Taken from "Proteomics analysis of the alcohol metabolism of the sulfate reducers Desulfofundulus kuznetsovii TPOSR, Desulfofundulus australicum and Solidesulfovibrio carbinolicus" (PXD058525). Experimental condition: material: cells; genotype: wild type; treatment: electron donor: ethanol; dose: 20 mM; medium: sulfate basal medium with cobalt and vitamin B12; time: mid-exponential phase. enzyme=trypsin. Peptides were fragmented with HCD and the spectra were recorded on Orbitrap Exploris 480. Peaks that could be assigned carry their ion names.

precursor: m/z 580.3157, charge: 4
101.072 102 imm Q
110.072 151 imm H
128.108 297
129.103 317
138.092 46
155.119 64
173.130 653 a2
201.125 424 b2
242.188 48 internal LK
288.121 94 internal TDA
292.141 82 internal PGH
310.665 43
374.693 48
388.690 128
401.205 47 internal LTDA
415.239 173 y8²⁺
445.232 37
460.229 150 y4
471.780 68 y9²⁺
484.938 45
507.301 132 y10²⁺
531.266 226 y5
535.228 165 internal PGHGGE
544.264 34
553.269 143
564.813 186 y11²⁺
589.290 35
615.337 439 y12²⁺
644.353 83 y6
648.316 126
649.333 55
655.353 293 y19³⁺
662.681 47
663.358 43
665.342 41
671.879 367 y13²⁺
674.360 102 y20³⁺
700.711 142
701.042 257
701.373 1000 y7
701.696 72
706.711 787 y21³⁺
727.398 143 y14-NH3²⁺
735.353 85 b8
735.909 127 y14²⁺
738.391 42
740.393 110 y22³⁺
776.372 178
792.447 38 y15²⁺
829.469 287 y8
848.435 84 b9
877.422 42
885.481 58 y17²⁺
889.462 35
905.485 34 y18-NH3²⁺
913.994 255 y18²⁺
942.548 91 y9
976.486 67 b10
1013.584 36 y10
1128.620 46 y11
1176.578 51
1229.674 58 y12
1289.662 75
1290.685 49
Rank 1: VTPGHGGEIQLTDALKGLAGNNR (prob. 99%)
Elemental formula: C98H164N32O33 | Calculated monoisotopic mass: 2317.2139 Da | Mass error: +8.5 ppm | From protein: UTP--glucose-1-phosphate uridylyltransferase (galU, A0A4P6HL27) | Location: 219-241 | Measured neutral mass: 2317.234 Da